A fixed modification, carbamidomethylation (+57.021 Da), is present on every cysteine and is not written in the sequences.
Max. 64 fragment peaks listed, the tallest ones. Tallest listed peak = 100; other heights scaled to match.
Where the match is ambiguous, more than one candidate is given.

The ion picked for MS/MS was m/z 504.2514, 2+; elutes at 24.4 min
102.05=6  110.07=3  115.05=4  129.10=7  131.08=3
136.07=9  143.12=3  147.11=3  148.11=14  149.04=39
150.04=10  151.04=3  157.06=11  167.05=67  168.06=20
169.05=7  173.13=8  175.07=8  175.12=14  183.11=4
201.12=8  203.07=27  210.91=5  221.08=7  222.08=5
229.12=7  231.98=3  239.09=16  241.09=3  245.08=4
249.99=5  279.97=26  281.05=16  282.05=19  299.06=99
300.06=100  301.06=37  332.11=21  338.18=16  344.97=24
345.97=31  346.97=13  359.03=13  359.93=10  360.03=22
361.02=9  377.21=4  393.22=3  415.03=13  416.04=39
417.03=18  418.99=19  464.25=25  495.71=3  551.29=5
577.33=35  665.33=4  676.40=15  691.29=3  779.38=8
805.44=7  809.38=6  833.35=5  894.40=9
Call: SDEVLSTTR [0.90]
Mods: none
Calculated monoisotopic mass: 1006.4931 Da
Measured neutral mass: 1006.488 Da
Order not shown by the fragments: S1-D2
Assignments: y1 = 175.12, y3 = 377.21, y4 = 464.25, y5 = 577.33, y6 = 676.40, y7 = 805.44, b2 = 203.07, b3 = 332.11, a2 = 175.07, Imm-E = 102.05

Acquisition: Enzyme: trypsin. The mass spectrometer used for acquisition was Q Exactive HF-X.